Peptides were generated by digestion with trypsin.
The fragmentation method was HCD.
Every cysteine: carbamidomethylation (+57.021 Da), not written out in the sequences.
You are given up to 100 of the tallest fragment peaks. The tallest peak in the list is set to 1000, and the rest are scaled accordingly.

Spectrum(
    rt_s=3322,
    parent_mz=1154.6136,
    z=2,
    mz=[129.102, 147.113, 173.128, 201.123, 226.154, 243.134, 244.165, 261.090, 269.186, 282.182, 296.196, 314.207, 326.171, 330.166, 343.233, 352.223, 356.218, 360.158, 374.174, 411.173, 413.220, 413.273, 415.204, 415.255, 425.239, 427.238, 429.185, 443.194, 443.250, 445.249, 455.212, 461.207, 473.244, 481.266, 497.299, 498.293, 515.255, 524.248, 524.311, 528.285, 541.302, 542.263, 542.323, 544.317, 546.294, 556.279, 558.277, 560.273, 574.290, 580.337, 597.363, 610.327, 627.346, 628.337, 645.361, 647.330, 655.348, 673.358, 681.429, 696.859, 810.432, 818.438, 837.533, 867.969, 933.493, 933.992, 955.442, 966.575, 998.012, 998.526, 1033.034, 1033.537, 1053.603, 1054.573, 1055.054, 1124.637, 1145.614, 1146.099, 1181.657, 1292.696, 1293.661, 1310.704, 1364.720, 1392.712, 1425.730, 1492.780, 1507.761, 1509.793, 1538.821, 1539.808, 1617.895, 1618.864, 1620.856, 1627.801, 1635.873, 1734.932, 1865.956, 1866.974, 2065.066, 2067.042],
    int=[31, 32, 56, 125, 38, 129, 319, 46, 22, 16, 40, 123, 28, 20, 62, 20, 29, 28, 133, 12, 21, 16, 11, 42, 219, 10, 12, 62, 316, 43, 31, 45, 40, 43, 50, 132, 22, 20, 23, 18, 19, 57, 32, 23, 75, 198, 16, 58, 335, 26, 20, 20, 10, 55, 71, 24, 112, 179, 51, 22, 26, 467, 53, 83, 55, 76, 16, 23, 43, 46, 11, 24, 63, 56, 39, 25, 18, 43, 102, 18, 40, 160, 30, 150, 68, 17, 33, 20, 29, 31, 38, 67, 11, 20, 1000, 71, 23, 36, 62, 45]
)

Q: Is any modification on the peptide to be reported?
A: Yep: deamidation on Q4.

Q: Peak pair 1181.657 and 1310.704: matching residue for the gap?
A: Gap 129.047: glutamate (E), residue mass 129.043.

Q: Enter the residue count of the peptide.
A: Length: 21 residues.

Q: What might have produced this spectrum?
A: SLLQ(deam)MVPLDEGASERPLQVPK [high]

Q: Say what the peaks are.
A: 147.113 y1+; 244.165 y2+; 343.233 y3+; 681.429 y6+; 837.533 y7+; 966.575 y8+; 1053.603 y9+; 1124.637 y10+; 1181.657 y11+; 1310.704 y12+; 1425.730 y13+; 1538.821 y14+; 1635.873 y15+; 818.438 y15++; 1734.932 y16+; 867.969 y16++; 933.493 y17++; 998.012 y18++; 201.123 b2+; 314.207 b3+; 443.250 b4+; 574.290 b5+; 673.358 b6+; 998.526 b9+; 1627.801 b15+; 2065.066 b19+; 1033.034 b19++; 129.102 y1-H2O+; 226.154 y2-H2O+; 1292.696 y12-H2O+; 296.196 b3-H2O+; 425.239 b4-H2O+; 556.279 b5-H2O+; 655.348 b6-H2O+; 173.128 a2+; 415.255 a4+; 546.294 a5+; 645.361 a6+; 1145.614 precursor-H2O++; 1146.099 precursor-NH3++; 243.134 int. LQ(deam); 261.090 int. Q(deam)M; 326.171 int. PLD; 356.218 int. LLQ(deam); 360.158 int. Q(deam)MV; 374.174 int. LQ(deam)M; 455.212 int. PLDE; 473.244 int. LQ(deam)MV; 933.992 y17++ iso1; 1033.537 b19++ iso1

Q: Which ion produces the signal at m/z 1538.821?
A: m/z 1538.821: y14+, the last 14 residues (LDEGASERPLQVPK), charge 1+.

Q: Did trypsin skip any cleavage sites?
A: Count: 0.

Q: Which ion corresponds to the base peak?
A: For m/z 1635.873, the assignment is y15+: the last 15 residues (PLDEGASERPLQVPK), charge 1+.